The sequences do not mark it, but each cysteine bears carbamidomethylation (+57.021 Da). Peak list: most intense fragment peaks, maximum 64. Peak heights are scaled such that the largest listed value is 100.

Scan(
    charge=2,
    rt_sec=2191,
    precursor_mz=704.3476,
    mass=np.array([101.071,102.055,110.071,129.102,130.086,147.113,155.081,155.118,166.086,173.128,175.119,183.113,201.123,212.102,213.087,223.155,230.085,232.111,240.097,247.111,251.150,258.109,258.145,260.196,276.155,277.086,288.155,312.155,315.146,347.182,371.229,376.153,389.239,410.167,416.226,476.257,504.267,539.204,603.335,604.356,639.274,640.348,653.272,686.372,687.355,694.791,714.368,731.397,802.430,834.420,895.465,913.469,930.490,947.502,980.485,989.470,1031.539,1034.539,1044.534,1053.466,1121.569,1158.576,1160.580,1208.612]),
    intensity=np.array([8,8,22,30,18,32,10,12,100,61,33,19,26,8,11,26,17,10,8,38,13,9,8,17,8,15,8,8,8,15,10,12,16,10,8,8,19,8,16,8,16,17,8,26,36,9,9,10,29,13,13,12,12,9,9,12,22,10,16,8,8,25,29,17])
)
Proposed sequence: VM(+15.99)ETQAQVDELK picked at isotope +1 (90%)
Calculated monoisotopic mass: 1405.6759 Da
Intensity explained: 34%
Bond coverage: 10 of 11
Identified fragments:
Imm-Q 101.07
Imm-E 102.06
y1-H2O 129.10
y1-NH3 130.09
y1 147.11
b2-CH4SO 183.11
b2 247.11
y2 260.20
b3-CH4SO 312.16
y3-H2O 371.23
b3 376.15
y3 389.24
y4 504.27
y5 603.34
y6-NH3 714.37
y6 731.40
y7 802.43
y8-NH3 913.47
y8 930.49
y9 1031.54
y10 1160.58

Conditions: Sample from Homo sapiens. Recorded for this sample: strain: VCaP; material: prostate cancer cell line. Proteins were digested with trypsin. Spectra were acquired by HCD fragmentation; the instrument was Q Exactive Plus.